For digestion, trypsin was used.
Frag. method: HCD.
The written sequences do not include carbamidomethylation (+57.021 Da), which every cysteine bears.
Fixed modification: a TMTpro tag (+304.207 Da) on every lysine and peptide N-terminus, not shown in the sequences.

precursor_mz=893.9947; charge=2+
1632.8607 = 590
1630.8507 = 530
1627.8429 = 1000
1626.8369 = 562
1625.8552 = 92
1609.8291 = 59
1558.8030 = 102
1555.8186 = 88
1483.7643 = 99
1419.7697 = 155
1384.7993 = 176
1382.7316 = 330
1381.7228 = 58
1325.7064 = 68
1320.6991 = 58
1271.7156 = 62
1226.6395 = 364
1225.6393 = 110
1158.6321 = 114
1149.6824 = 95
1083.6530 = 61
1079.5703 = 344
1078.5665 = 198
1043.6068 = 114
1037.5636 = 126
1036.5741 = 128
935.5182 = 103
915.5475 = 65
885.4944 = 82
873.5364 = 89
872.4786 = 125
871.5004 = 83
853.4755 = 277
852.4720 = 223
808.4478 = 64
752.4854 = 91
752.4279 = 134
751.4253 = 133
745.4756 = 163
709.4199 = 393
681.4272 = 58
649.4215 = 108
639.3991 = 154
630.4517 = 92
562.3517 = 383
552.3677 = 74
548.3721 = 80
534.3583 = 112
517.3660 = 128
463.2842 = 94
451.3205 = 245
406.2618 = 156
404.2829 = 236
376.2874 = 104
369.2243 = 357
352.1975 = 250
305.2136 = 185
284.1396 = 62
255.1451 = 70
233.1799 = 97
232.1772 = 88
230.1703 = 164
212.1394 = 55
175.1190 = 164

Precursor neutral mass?
It is 1785.975 Da, since (m/z − 1.00728) × 2 gives that value.

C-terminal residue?
That is arginine (R).

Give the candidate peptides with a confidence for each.
TGVFPETPWVPPR (near certain)

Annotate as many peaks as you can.
175.1190 [y1] | 255.1451 [y2-NH3] | 305.2136 [cleaved tag] | 352.1975 [y3-NH3] | 369.2243 [y3] | 406.2618 [b1] | 463.2842 [b2] | 534.3583 [a3] | 562.3517 [b3] | 681.4272 [a4] | 709.4199 [b4] | 751.4253 [y6] | 852.4720 [y7] | 935.5182 [b6] | 1078.5665 [y9] | 1225.6393 [y10] | 1381.7228 [y12]

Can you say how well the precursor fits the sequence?
The error is +0.6 ppm relative to the theoretical m/z of 893.9942.

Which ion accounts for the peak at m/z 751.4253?
m/z 751.4253 is y6: the last 6 residues (PWVPPR), charge 1+.